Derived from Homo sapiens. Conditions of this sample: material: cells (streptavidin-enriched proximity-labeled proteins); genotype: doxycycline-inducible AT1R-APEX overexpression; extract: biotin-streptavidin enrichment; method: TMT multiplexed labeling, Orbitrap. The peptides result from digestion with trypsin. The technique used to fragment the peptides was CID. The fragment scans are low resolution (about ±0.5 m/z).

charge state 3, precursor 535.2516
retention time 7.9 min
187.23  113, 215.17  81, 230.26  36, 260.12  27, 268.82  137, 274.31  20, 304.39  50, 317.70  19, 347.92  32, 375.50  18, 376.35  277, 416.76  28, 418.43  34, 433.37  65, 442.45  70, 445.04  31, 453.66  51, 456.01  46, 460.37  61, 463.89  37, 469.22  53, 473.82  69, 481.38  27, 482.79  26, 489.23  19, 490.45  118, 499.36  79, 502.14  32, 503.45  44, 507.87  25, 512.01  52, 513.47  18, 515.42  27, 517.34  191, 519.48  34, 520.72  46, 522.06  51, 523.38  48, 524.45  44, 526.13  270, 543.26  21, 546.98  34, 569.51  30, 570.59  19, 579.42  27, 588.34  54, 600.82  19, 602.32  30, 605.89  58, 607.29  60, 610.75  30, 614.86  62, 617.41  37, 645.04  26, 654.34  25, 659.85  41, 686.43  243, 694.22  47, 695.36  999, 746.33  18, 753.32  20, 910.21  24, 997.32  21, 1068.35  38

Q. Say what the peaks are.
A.
  376.35 y1
  268.82 y2^2
  607.29 y3
  694.22 y4
  602.32 y8^2
  659.85 y9^2
  695.36 y10^2
  215.17 b2
  910.21 b8
  997.32 b9
  499.36 b9^2
  1068.35 b10
  614.86 b11^2
  686.43 y10-H2O^2
  490.45 b9-H2O^2
  187.23 a2
  526.13 b10-H2O^2 or b10-NH3^2

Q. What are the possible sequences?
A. TIADHC[Carbamidomethyl]PDSAC[Carbamidomethyl]K[TMT6plex]
Confidence: 0.99
Runners-up: nothing close

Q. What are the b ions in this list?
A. b2, b8, b9, b10 and b11.

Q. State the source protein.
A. Catenin alpha-1 (CTNNA1, P35221), residues 762 to 773.

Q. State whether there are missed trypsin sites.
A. No.

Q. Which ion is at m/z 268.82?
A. The peak at m/z 268.82 is y2^2: the last 2 residues (CK), charge 2+.